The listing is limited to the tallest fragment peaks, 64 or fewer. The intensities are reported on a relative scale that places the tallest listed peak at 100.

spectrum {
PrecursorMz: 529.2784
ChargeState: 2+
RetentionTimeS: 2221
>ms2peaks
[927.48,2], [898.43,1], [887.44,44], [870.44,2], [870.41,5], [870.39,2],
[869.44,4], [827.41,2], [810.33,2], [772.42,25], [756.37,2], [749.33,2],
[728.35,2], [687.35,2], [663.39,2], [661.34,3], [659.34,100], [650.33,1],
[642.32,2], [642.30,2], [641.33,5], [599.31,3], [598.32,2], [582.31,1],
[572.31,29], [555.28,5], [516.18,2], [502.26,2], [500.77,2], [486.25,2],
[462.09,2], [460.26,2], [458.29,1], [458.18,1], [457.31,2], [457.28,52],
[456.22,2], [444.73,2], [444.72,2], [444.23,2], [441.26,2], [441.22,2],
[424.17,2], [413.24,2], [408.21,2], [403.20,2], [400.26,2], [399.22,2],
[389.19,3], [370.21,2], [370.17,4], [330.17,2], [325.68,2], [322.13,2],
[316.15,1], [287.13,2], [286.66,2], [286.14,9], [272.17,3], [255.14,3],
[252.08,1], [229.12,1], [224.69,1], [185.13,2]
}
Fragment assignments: none
Suggested sequence: unassigned
Neutral mass: 1056.542 Da

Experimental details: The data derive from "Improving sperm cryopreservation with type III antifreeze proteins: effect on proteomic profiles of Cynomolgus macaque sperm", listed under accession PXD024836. The sample: organism: Macaca fascicularis; material: sperm. Enzyme: trypsin. Acquisition was done on timsTOF Pro.